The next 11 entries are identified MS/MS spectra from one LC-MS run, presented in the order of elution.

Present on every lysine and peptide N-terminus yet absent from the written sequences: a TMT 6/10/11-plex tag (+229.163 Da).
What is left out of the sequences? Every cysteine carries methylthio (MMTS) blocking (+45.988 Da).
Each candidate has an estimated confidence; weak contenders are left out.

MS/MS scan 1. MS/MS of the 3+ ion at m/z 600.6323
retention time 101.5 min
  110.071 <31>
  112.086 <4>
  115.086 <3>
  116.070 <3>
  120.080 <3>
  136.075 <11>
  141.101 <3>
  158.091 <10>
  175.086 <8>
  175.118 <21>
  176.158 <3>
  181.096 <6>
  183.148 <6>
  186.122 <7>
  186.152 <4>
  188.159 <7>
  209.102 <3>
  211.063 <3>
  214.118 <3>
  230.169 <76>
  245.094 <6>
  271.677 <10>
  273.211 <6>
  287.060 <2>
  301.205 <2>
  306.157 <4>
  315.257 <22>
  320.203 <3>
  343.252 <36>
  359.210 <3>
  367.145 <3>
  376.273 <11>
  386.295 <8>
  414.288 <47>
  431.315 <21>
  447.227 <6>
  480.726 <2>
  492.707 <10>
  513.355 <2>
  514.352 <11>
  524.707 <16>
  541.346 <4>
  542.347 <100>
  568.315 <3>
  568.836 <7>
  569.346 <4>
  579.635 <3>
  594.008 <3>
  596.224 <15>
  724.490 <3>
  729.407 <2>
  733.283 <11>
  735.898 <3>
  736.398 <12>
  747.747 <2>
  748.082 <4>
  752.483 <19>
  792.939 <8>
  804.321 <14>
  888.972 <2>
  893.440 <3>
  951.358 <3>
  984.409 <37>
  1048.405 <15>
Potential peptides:
1) LAQPLPM(ox)AHCANSR - 99%
Molecular formula: C72[13C]4H127N22[15N]O21S3; Bonds covered: 10 of 13; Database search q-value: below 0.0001
Interpreted peaks:
- 175.118: y1
- 447.227: y4
- 596.224: y5
- 733.283: y6
- 367.145: y6++
- 804.321: y7
- 951.358: y8
- 1048.405: y9
- 524.707: y9++
- 343.252: b1
- 414.288: b2
- 542.347: b3
- 752.483: b5
- 158.091: y1-NH3
- 984.409: y9-CH4SO
- 492.707: y9-CH4SO++
- 315.257: a1
- 386.295: a2
- 514.352: a3
- 724.490: a5
- 209.102: int AH
- 245.094: int PM(ox)
- 287.060: int HC
- 110.071: imm H
- 112.086: imm R-NH3
- 230.169: cleaved tag

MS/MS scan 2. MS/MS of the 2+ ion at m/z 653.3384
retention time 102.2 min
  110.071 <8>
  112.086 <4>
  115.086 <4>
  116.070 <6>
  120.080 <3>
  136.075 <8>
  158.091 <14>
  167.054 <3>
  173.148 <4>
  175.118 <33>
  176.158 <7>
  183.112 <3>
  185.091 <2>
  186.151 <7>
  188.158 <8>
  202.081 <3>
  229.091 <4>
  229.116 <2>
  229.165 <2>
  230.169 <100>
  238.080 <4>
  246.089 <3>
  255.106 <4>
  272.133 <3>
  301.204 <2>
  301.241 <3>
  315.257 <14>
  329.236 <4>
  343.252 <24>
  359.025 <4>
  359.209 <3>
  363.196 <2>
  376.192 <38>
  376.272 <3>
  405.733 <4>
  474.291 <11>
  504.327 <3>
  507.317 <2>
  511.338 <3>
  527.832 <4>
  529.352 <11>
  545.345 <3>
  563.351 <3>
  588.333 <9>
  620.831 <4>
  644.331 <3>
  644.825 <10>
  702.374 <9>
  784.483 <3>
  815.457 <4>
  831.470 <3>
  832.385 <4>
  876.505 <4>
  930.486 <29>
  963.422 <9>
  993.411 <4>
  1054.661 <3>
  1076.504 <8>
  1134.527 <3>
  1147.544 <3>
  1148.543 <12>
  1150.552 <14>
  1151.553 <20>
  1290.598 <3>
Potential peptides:
1) LMNNLDSNR - 99%
Molecular formula: C50[13C]4H93N16[15N]O18S; Bonds covered: 7 of 8; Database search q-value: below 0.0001; Species: Rattus norvegicus
Interpreted peaks:
- 175.118: y1
- 376.192: y3
- 832.385: y7
- 963.422: y8
- 343.252: b1
- 474.291: b2
- 588.333: b3
- 702.374: b4
- 815.457: b5
- 930.486: b6
- 158.091: y1-NH3
- 272.133: y2-NH3
- 315.257: a1
- 644.331: precursor-H2O++
- 644.825: precursor-NH3++
- 112.086: imm R-NH3
- 230.169: cleaved tag

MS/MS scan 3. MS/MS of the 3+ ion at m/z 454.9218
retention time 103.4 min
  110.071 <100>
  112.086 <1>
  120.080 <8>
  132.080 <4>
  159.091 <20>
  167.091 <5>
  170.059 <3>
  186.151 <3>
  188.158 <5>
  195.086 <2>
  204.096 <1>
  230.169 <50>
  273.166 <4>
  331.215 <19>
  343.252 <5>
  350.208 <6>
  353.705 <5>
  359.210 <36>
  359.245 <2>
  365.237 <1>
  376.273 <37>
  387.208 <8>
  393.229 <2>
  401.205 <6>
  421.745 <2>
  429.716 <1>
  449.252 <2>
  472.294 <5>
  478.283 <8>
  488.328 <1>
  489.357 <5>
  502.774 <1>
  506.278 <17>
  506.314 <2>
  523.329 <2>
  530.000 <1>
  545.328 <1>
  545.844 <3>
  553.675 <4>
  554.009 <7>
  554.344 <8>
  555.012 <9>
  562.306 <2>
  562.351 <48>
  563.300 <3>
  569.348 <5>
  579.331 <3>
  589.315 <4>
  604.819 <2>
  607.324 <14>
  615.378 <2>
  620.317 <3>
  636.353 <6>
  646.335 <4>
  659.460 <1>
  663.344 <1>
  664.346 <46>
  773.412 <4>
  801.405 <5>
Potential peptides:
1) EFTGHWK - 99%
Molecular formula: C59[13C]8H97N13[15N]2O15; Bonds covered: 6 of 6; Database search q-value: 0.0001; Species: Rattus norvegicus
Interpreted peaks:
- 376.273: y1
- 562.351: y2
- 350.208: y3++
- 502.774: y6++
- 359.210: b1
- 506.278: b2
- 607.324: b3
- 664.346: b4
- 801.405: b5
- 401.205: b5++
- 359.245: y1-NH3
- 545.328: y2-NH3
- 273.166: y2-NH3++
- 589.315: b3-H2O
- 646.335: b4-H2O
- 331.215: a1
- 478.283: a2
- 579.331: a3
- 636.353: a4
- 773.412: a5
- 167.091: int GH-CO
- 195.086: int GH
- 110.071: imm H
- 120.080: imm F
- 159.091: imm W
- 230.169: cleaved tag

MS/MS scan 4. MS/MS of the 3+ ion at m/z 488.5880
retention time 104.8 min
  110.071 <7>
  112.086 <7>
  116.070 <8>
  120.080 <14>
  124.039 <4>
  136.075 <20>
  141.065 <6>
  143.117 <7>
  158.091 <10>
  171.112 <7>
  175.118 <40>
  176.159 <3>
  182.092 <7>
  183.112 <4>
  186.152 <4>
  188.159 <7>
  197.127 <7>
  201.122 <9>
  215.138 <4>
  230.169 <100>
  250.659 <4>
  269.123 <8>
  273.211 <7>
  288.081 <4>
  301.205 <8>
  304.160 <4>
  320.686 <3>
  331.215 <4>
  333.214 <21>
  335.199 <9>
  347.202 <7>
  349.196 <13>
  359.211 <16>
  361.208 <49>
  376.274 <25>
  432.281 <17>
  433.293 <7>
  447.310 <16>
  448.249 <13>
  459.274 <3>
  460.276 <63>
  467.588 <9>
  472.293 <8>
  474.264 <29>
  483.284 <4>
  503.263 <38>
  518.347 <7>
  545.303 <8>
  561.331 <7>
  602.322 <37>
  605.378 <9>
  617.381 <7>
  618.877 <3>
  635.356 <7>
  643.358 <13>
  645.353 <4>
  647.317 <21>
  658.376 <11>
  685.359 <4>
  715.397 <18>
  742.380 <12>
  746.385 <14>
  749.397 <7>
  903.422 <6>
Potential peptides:
1) MVPTGM(ox)GAGLER - 90%
Molecular formula: C58[13C]4H107N16[15N]O19S2; Bonds covered: 9 of 11
Interpreted peaks:
- 175.118: y1
- 304.160: y2
- 474.264: y4
- 545.303: y5
- 602.322: y6
- 361.208: b1
- 460.276: b2
- 658.376: b4
- 715.397: b5
- 158.091: y1-NH3
- 685.359: y7-CH4SO
- 742.380: y8-CH4SO
- 333.214: a1
- 432.281: a2
- 112.086: imm R-NH3
- 230.169: cleaved tag
Probably mixed in: ASDLDGDLTATR (3+, m/z 488.59): y3 347.202, y4 448.249, b3 503.263, y5 561.331, b7 903.422

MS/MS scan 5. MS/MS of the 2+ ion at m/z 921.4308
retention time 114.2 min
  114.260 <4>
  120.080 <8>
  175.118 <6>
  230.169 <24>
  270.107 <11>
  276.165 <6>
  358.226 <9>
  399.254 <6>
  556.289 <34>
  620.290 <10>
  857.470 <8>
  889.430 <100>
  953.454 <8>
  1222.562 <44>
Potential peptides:
1) QM(ox)DPGDFINSSETR - 90%
Molecular formula: C73[13C]4H121N20[15N]O29S; Bonds covered: 5 of 13; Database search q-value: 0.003; Species: Rattus norvegicus
Interpreted peaks:
- 175.118: y1
- 276.165: y2
- 953.454: y8
- 1222.562: y11
- 358.226: b1
- 620.290: b3
- 556.289: b3-CH4SO
- 889.430: precursor-CH4SO++
- 270.107: int DPG
- 120.080: imm F
- 230.169: cleaved tag

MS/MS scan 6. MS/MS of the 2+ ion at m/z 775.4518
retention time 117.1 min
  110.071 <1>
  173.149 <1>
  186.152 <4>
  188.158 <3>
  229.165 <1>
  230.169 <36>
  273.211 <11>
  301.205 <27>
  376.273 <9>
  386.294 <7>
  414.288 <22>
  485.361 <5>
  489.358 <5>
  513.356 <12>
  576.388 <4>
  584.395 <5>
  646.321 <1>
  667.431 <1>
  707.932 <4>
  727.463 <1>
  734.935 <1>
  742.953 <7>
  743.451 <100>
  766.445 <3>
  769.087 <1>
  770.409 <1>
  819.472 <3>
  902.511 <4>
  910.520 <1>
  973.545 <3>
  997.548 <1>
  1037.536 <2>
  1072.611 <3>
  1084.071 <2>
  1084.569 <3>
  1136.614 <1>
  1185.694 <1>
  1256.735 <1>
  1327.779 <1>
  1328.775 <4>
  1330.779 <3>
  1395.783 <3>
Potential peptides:
1) ALVAM(ox)NESLK - 99%
Molecular formula: C62[13C]8H122N14[15N]2O20S; Bonds covered: 8 of 9; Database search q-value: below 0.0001
Interpreted peaks:
- 376.273: y1
- 489.358: y2
- 576.388: y3
- 819.472: y5
- 1037.536: y7
- 1136.614: y8
- 301.205: b1
- 414.288: b2
- 513.356: b3
- 584.395: b4
- 902.511: y6-CH4SO
- 973.545: y7-CH4SO
- 1072.611: y8-CH4SO
- 1185.694: y9-CH4SO
- 667.431: b5-CH4SO
- 997.548: b8-CH4SO
- 273.211: a1
- 386.294: a2
- 485.361: a3
- 743.451: precursor-CH4SO++
- 766.445: precursor-H2O++
- 230.169: cleaved tag

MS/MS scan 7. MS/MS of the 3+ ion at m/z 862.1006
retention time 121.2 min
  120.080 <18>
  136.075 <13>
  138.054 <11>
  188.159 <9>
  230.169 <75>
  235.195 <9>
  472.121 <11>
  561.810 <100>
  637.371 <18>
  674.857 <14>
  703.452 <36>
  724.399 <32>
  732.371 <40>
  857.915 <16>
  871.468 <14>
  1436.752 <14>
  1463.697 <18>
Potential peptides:
1) KYQEDPEDSYFSSSSK - 90%
Molecular formula: C106[13C]12H177N22[15N]3O39; Bonds covered: 6 of 15; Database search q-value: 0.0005
Interpreted peaks:
- 637.371: y4
- 724.399: y5
- 871.468: y6
- 561.810: b5++
- 674.857: b7++
- 732.371: b8++
- 120.080: imm F
- 136.075: imm Y
- 230.169: cleaved tag

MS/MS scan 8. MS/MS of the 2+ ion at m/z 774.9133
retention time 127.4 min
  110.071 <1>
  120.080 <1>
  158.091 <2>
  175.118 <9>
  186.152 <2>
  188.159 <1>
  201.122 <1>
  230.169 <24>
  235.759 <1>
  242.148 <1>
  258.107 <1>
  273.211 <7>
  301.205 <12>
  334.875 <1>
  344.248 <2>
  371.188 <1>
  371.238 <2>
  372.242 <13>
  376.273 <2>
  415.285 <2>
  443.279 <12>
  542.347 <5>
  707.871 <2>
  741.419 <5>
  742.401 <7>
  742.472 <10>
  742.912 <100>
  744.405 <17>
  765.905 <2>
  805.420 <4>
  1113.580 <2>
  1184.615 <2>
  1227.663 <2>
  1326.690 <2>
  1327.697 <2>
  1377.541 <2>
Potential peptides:
1) AAAVSDIQELM(ox)R - 99%
Molecular formula: C62[13C]4H114N17[15N]O22S; Bonds covered: 7 of 11; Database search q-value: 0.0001; Species: Rattus norvegicus
Interpreted peaks:
- 175.118: y1
- 805.420: y6
- 301.205: b1
- 372.242: b2
- 443.279: b3
- 542.347: b4
- 744.405: b6
- 1227.663: b10
- 158.091: y1-NH3
- 371.238: y3-CH4SO
- 741.419: y6-CH4SO
- 1113.580: y10-CH4SO
- 1184.615: y11-CH4SO
- 273.211: a1
- 344.248: a2
- 415.285: a3
- 742.912: precursor-CH4SO++
- 765.905: precursor-H2O++
- 242.148: int AAV
- 371.188: int IQE
- 230.169: cleaved tag

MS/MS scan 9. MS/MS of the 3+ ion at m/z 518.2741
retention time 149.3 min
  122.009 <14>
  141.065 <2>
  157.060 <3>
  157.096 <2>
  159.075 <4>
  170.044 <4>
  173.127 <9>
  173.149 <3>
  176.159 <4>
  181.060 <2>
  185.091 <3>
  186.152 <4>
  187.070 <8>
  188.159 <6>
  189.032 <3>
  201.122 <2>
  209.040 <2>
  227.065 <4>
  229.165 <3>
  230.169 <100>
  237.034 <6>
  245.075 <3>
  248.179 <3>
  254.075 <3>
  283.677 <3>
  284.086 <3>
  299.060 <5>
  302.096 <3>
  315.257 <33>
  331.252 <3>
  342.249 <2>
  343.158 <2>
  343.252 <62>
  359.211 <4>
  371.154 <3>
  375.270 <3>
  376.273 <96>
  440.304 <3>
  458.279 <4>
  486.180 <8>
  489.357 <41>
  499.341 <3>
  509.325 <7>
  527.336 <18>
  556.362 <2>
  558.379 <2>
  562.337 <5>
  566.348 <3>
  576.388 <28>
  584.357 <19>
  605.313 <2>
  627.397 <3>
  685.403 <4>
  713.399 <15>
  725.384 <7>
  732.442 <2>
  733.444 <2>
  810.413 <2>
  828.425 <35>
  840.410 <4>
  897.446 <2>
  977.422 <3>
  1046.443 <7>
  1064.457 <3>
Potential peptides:
1) IPSGEDCSLK - 99%
Molecular formula: C60[13C]8H115N13[15N]2O21S2; Bonds covered: 9 of 9; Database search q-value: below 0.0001; Species: Rattus norvegicus
Interpreted peaks:
- 376.273: y1
- 489.357: y2
- 576.388: y3
- 725.384: y4
- 840.410: y5
- 343.252: b1
- 440.304: b2
- 527.336: b3
- 584.357: b4
- 713.399: b5
- 828.425: b6
- 977.422: b7
- 1064.457: b8
- 558.379: y3-H2O
- 509.325: b3-H2O
- 566.348: b4-H2O
- 810.413: b6-H2O
- 1046.443: b8-H2O
- 315.257: a1
- 499.341: a3
- 556.362: a4
- 685.403: a5
- 157.096: int PS-CO
- 159.075: int GE-CO
- 173.127: int SL-CO
- 185.091: int PS
- 187.070: int GE
- 201.122: int SL
- 209.040: int CS-CO
- 227.065: int ED-H2O
- 237.034: int CS
- 245.075: int ED
- 284.086: int GED-H2O
- 302.096: int GED
- 371.154: int PSGE
- 486.180: int PSGED
- 230.169: cleaved tag

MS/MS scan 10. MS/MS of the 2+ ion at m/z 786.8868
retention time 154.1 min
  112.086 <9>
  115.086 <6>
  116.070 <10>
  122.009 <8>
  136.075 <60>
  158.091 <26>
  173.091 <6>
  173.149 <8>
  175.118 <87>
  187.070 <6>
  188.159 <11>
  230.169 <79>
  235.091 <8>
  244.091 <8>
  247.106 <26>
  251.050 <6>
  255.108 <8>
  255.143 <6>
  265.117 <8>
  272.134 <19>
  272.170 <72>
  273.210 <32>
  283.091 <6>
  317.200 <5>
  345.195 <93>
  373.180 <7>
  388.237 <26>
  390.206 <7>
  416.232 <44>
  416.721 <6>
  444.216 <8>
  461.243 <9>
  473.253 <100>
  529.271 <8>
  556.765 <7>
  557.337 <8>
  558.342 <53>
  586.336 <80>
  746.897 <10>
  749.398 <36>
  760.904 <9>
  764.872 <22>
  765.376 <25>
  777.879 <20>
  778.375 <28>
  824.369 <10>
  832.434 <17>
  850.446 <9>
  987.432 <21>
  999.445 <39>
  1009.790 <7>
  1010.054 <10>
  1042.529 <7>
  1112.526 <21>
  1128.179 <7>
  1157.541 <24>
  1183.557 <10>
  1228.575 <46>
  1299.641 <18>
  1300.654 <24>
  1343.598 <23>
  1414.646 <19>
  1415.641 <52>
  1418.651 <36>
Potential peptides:
1) DAGIYTCIATNR - 99%
Molecular formula: C63[13C]4H110N17[15N]O21S2; Bonds covered: 10 of 11; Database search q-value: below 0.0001
Interpreted peaks:
- 175.118: y1
- 390.206: y3
- 461.243: y4
- 824.369: y7
- 987.432: y8
- 1157.541: y10
- 1228.575: y11
- 345.195: b1
- 416.232: b2
- 473.253: b3
- 586.336: b4
- 749.398: b5
- 850.446: b6
- 999.445: b7
- 1112.526: b8
- 1183.557: b9
- 158.091: y1-NH3
- 272.134: y2-NH3
- 373.180: y3-NH3
- 444.216: y4-NH3
- 832.434: b6-H2O
- 317.200: a1
- 388.237: a2
- 558.342: a4
- 777.879: precursor-H2O++
- 778.375: precursor-NH3++
- 173.091: int AT
- 247.106: int YT-H2O
- 251.050: int TC
- 265.117: int YT
- 112.086: imm R-NH3
- 136.075: imm Y
- 230.169: cleaved tag

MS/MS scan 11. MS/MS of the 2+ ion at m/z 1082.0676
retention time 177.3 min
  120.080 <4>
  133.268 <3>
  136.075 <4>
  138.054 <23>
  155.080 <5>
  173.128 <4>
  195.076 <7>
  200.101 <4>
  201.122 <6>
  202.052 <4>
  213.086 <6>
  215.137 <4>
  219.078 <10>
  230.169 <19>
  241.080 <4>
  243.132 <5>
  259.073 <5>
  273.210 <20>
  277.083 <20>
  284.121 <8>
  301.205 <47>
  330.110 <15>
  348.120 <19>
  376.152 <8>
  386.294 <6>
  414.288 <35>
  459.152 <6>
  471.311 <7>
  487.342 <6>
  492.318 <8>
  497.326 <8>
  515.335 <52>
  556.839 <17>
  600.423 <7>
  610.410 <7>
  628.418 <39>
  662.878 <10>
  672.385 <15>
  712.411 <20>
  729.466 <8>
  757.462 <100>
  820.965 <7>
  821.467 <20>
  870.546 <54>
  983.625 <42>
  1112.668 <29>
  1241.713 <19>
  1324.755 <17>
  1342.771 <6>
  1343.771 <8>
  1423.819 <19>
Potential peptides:
1) ALTLELLEETVQAM(ox)EVE - 99%
Molecular formula: C91[13C]4H160N19[15N]O34S; Bonds covered: 10 of 16; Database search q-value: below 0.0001; Species: Rattus norvegicus
Interpreted peaks:
- 301.205: b1
- 414.288: b2
- 515.335: b3
- 628.418: b4
- 757.462: b5
- 870.546: b6
- 983.625: b7
- 1112.668: b8
- 1241.713: b9
- 1342.771: b10
- 497.326: b3-H2O
- 610.410: b4-H2O
- 1324.755: b10-H2O
- 1423.819: b11-H2O
- 273.210: a1
- 386.294: a2
- 487.342: a3
- 600.423: a4
- 729.466: a5
- 173.128: int TV-CO
- 200.101: int QA
- 201.122: int TV
- 215.137: int LT
- 219.078: int AM(ox)
- 243.132: int LE
- 259.073: int M(ox)E-H2O
- 277.083: int M(ox)E
- 330.110: int AM(ox)E-H2O
- 348.120: int AM(ox)E
- 376.152: int M(ox)EV
- 230.169: cleaved tag
- 1343.771: b10 iso1

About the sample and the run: Species listed for the study: Mus musculus and Rattus norvegicus. The study asks how soluble guanylyl cyclase (GC1) alpha subunit transfers nitrosothiols to other proteins (transnitrosation) under oxidative stress, including to oxidized thioredoxin 1 and RhoA. Cysteine S-nitrosation targets were identified by TMT-labelled quantitative proteomics with biotin-switch enrichment of modified peptides. Cleavage enzyme: trypsin. MS used: Q Exactive HF.